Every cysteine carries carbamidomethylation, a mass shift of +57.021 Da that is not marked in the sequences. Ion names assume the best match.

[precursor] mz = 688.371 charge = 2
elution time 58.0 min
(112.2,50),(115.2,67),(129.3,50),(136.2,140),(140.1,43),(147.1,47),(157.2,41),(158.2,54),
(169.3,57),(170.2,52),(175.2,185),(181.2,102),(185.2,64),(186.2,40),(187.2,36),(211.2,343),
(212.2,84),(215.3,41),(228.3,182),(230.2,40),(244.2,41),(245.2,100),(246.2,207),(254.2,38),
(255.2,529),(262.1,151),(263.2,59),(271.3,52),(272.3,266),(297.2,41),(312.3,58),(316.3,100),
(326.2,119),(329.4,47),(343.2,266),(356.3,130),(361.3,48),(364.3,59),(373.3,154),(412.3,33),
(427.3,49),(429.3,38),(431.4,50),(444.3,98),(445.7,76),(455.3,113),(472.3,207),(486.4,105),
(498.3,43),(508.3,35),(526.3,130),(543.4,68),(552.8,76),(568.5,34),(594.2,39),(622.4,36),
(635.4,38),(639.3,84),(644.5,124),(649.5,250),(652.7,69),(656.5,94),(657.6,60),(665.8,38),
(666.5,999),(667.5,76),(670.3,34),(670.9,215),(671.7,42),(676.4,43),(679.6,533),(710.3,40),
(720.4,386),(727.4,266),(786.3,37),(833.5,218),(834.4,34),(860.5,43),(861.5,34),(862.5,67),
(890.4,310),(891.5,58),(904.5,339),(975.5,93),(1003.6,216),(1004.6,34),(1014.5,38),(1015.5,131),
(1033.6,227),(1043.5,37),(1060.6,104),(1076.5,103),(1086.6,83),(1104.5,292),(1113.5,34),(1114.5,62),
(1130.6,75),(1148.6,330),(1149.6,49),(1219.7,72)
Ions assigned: y1 = 175.2, y2 = 272.3, y3 = 373.3, y4 = 486.4, y5 = 649.5, y6 = 720.4, y7 = 833.5, y8 = 904.5, y9 = 1033.6, y10 = 1148.6, b2 = 228.3, b3 = 343.2, b4 = 472.3, b5 = 543.4, b6 = 656.5, b7 = 727.4, b8 = 890.4, b9 = 1003.6, b10 = 1104.5, y1-H2O = 157.2, y1-NH3 = 158.2, y2-H2O = 254.2, y2-NH3 = 255.2, y3-NH3 = 356.3, y10-H2O = 1130.6, b2-NH3 = 211.2, b3-NH3 = 326.2, b4-NH3 = 455.3, b5-NH3 = 526.3, b6-NH3 = 639.3, b7-NH3 = 710.3, b10-H2O = 1086.6, a4 = 444.3, a8 = 862.5, prec-H2O 2+ = 679.6, Y immonium = 136.2, y7 M+1 = 834.4, b8 M+1 = 891.5, b9 M+1 = 1004.6, y10 M+1 = 1149.6
Rank 1: ARDEAIAYLTPR, 0.99
PTMs: none | Theoretical neutral mass: 1374.7256 Da | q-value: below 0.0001 | Measured neutral mass: 1374.727 Da | Order not shown by the fragments: A1-R2

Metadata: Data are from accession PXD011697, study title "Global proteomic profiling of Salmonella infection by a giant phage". Species sampled: Salmonella phage SPN3US. Experimental condition: material: cells; medium: M9CA medium with glucose. Protease for the digest: trypsin. Spectrometer: Orbitrap Fusion Lumos. Low-resolution MS/MS; allow 0.5 m/z on fragment masses.